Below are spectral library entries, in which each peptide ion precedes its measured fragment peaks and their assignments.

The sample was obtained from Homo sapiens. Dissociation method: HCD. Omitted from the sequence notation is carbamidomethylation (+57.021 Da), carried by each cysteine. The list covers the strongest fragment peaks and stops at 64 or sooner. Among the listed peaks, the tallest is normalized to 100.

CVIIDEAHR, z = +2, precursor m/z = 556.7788
84.045 ; intensité 5 [immonium E-H2O] | 84.081 ; intensité 6 | 86.097 ; intensité 17 [immonium L/I]
87.056 ; intensité 3 | 101.071 ; intensité 9 | 102.055 ; intensité 3 [immonium E]
110.071 ; intensité 6 [immonium H] | 120.081 ; intensité 10 | 129.102 ; intensité 8
133.043 ; intensité 13 [a1] | 136.075 ; intensité 8 | 141.102 ; intensité 10
143.081 ; intensité 3 | 147.112 ; intensité 4 | 156.076 ; intensité 8
161.037 ; intensité 4 | 169.097 ; intensité 10 | 173.092 ; intensité 5
173.128 ; intensité 4 | 175.118 ; intensité 15 [y1] | 185.165 ; intensité 7
187.089 ; intensité 5 | 201.123 ; intensité 3 | 214.100 ; intensité 3
215.084 ; intensité 9 | 227.113 ; intensité 5 | 232.111 ; intensité 100 [a2]
234.106 ; intensité 5 | 244.128 ; intensité 3 | 260.105 ; intensité 47 [b2]
304.129 ; intensité 4 | 312.177 ; intensité 3 [y2] | 356.707 ; intensité 15
373.189 ; intensité 12 [b3] | 378.230 ; intensité 3 | 383.216 ; intensité 9 [y3]
383.745 ; intensité 3 | 392.226 ; intensité 24 | 418.738 ; intensité 3
427.227 ; intensité 5 [y7++] | 427.744 ; intensité 11 | 444.285 ; intensité 3
512.256 ; intensité 11 [y4] | 535.298 ; intensité 4 | 546.778 ; intensité 3
547.281 ; intensité 5 | 575.277 ; intensité 6 | 590.317 ; intensité 4
601.293 ; intensité 3 | 627.282 ; intensité 16 [y5] | 630.299 ; intensité 4
662.310 ; intensité 6 | 690.391 ; intensité 3 | 712.406 ; intensité 4
740.366 ; intensité 26 [y6] | 766.482 ; intensité 3 | 783.446 ; intensité 4
793.340 ; intensité 4 | 815.381 ; intensité 3 | 849.423 ; intensité 3
850.424 ; intensité 8 | 853.449 ; intensité 32 [y7] | 902.414 ; intensité 3
925.513 ; intensité 3
Chance of being right: 99%

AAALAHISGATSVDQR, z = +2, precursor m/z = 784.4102
110.071 ; intensité 15 [immonium H] | 120.080 ; intensité 8 | 129.102 ; intensité 5
143.081 ; intensité 9 [b2] | 169.097 ; intensité 8 | 175.118 ; intensité 19 [y1]
209.103 ; intensité 11 [AH internal] | 214.118 ; intensité 30 [b3] | 219.149 ; intensité 7
223.155 ; intensité 8 [HI-CO internal] | 251.150 ; intensité 10 [HI internal] | 256.165 ; intensité 6 [AAL internal]
262.118 ; intensité 10 | 282.181 ; intensité 5 | 285.154 ; intensité 9
286.150 ; intensité 7 [y2-NH3] | 299.207 ; intensité 12 [a4] | 303.177 ; intensité 100 [y2]
321.156 ; intensité 5 | 322.186 ; intensité 11 [LAH internal] | 327.202 ; intensité 19 [b4]
353.218 ; intensité 5 | 370.245 ; intensité 7 [a5] | 375.202 ; intensité 10
398.239 ; intensité 12 [b5] | 409.198 ; intensité 7 | 418.204 ; intensité 5 [y3]
439.265 ; intensité 9 | 490.276 ; intensité 6 | 507.304 ; intensité 20 [a6]
522.284 ; intensité 5 | 535.298 ; intensité 54 [b6] | 585.796 ; intensité 30 [y11++]
620.383 ; intensité 9 [a7] | 621.314 ; intensité 6 [y12++] | 621.812 ; intensité 10
648.381 ; intensité 31 [b7] | 656.408 ; intensité 6 | 675.377 ; intensité 5
677.857 ; intensité 4 [y13++] | 705.350 ; intensité 10 [y6] | 713.374 ; intensité 8 [y14++]
735.413 ; intensité 11 [b8] | 736.407 ; intensité 5 | 760.922 ; intensité 9
765.393 ; intensité 12 | 766.375 ; intensité 23 | 767.450 ; intensité 12
775.910 ; intensité 5 | 776.398 ; intensité 11 | 786.462 ; intensité 20
833.406 ; intensité 23 [y8] | 863.473 ; intensité 5 [b10] | 868.415 ; intensité 5
890.464 ; intensité 9 | 920.440 ; intensité 100 [y9] | 961.508 ; intensité 5
1033.524 ; intensité 53 [y10] | 1137.529 ; intensité 4 | 1163.573 ; intensité 5
1164.577 ; intensité 6 | 1170.585 ; intensité 42 [y11] | 1241.618 ; intensité 17 [y12]
1265.640 ; intensité 14 [b14]
Chance of being right: 99%